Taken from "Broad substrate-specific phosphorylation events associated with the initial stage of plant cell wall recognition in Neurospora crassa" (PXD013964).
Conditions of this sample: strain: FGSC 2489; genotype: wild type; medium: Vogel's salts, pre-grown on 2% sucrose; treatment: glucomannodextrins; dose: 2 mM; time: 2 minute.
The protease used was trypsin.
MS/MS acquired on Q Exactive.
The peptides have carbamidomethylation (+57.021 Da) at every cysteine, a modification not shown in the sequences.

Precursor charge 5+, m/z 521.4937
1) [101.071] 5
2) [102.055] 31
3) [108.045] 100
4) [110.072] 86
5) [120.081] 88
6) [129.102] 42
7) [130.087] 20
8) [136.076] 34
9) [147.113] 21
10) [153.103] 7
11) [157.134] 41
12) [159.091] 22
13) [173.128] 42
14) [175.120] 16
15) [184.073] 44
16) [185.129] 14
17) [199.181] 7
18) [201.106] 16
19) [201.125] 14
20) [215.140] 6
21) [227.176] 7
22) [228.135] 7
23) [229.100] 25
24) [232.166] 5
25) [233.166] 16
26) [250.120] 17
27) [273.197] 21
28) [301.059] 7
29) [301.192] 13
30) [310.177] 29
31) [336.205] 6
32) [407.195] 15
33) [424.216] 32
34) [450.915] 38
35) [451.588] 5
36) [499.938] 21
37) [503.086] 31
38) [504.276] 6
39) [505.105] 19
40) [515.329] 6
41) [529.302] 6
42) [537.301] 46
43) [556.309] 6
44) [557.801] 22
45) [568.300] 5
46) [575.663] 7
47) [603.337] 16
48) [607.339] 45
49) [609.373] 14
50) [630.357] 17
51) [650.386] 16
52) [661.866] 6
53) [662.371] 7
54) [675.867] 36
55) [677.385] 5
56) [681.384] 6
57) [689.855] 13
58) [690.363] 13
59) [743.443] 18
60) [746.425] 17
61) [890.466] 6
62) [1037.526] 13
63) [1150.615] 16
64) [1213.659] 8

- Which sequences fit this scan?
  RPILEHPDGVVHFLLTELLNYK [0.99]

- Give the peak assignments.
  E immonium (102.055), H immonium (110.072), F immonium (120.081), y1-H2O (129.102), y1-NH3 (130.087), Y immonium (136.076), y1 (147.113), b3-H2O^2 (175.120), int(IL-CO) (199.181), int(LT) (215.140), int(IL) (227.176), int(LN) (228.135), y2 (310.177), int(VVH) (336.205), y3-NH3 (407.195), y3 (424.216), b12^3 (450.915), b13^3 (499.938), y4 (537.301), b10^2 (557.801), b11^2 (607.339), b5 (609.373), y5 (650.386), b12^2 (675.867), b6 (746.425), b11 (1213.659)

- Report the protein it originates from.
  E3 ubiquitin-protein ligase TOM1-like (B11B22.010, Q9P4Z1), residues 2039 to 2060.

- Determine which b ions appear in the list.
  b5, b6, b10, b11, b12 and b13.

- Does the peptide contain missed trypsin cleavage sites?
  Zero missed sites.